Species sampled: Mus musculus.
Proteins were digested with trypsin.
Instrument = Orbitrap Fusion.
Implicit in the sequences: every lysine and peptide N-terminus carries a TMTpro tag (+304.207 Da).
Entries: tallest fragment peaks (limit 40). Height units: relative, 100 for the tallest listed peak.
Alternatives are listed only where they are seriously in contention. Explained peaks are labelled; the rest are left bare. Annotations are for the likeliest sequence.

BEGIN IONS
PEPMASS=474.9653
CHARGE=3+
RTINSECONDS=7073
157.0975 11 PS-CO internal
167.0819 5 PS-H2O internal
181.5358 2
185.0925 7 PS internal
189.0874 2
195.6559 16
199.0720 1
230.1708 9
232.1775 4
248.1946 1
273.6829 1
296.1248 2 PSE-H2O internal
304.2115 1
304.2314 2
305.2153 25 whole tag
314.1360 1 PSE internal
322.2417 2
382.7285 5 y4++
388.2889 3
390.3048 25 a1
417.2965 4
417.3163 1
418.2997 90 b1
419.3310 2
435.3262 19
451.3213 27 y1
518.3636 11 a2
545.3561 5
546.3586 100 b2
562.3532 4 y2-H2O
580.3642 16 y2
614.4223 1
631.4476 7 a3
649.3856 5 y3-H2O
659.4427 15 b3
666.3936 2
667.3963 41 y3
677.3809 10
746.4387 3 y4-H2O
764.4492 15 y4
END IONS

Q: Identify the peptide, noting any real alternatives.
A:
1) IQLPSEK	secure, 99%

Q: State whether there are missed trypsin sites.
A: No, none.